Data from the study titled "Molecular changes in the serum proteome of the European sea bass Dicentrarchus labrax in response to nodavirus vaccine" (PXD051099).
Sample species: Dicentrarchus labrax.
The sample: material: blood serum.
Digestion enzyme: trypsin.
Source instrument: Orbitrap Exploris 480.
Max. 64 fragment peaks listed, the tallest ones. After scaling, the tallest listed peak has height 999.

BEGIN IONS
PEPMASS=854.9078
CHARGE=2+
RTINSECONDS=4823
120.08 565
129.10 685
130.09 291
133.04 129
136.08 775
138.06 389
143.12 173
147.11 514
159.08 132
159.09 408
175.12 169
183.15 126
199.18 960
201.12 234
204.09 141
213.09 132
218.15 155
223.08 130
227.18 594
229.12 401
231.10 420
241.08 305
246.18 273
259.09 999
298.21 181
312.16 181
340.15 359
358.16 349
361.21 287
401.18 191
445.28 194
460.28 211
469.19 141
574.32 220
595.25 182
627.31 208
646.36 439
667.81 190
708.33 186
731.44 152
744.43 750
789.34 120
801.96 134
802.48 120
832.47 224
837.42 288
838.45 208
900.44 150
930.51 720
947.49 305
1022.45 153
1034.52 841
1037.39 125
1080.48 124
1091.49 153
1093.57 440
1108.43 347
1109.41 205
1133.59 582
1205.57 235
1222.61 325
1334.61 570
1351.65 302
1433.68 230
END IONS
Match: EEVEEYWGIENLAK
ID confidence: 0.99
Alternatives: none found
Calculated mass: 1707.7992 Da | Error: +1.1 ppm | Share of listed intensity explained: 44% | Bond coverage: 10 of 13 | Precursor neutral mass: 1707.801 Da | Order not shown by the fragments: G8-I9, N11-L12
Labelled peaks: 147.11 -> y1 +K; 218.15 -> y2 +A; 445.28 -> y4 +NL; 574.32 -> y5 +E; 744.43 -> y7 +GI; 930.51 -> y8 +W; 1093.57 -> y9 +Y; 1222.61 -> y10 +E; 1351.65 -> y11 +E; 259.09 -> b2 +EE; 358.16 -> b3 +V; 129.10 -> y1-H2O; 130.09 -> y1-NH3; 201.12 -> y2-NH3; 241.08 -> b2-H2O; 340.15 -> b3-H2O; 469.19 -> b4-H2O; 231.10 -> a2; 229.12 -> internal EV; 136.08 -> immonium Y; 159.09 -> immonium W